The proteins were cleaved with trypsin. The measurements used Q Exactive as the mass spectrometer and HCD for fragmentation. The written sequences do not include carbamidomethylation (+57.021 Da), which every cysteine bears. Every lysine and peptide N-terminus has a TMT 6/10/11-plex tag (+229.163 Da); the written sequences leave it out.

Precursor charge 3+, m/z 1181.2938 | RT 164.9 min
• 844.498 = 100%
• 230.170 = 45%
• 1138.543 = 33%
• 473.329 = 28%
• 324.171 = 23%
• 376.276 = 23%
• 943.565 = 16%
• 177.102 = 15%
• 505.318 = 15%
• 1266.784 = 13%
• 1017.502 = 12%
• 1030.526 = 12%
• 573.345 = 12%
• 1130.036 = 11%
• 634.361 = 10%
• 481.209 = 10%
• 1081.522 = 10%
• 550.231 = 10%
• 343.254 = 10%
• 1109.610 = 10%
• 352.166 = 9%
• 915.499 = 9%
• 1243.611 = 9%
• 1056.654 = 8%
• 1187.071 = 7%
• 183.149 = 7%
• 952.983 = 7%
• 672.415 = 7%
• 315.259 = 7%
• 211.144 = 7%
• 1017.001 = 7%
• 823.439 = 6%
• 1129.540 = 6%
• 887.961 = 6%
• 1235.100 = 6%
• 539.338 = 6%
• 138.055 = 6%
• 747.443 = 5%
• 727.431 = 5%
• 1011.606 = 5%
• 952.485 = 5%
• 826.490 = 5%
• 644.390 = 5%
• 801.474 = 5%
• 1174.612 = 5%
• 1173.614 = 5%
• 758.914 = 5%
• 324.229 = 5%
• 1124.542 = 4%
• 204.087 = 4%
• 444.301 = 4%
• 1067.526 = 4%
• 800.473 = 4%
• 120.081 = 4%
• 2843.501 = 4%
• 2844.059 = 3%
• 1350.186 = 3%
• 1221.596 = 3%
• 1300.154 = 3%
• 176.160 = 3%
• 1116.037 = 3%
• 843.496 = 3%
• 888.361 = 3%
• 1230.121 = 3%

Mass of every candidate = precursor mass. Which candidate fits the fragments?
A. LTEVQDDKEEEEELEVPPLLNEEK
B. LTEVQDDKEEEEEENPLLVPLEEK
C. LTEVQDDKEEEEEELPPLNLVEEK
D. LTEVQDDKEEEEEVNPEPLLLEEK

Final answer: B, LTEVQDDKEEEEEENPLLVPLEEK. Match counts for b and y ions: 15 for A, 25 for B, 17 for C and 16 for D.

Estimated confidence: 99%
Labelled peaks:
mz,ion
376.28,y1
505.32,y2
634.36,y3
747.44,y4
844.50,y5
943.57,y6
1056.65,y7
1266.78,y9
343.25,b1
444.30,b2
573.35,b3
672.42,b4
800.47,b5
915.50,b6
1030.53,b7
758.91,b9++
823.44,b10++
887.96,b11++
952.49,b12++
1017.00,b13++
1081.52,b14++
1138.54,b15++
1187.07,b16++
1243.61,b17++
1300.15,b18++
826.49,y5-H2O
1129.54,b15-H2O++
1130.04,b15-NH3++
1235.10,b17-NH3++
315.26,a1
183.15,internal-PL-CO
211.14,internal-PL
324.23,internal-PLL
230.17,whole tag
952.98,b12++ isotope
1017.50,b13++ isotope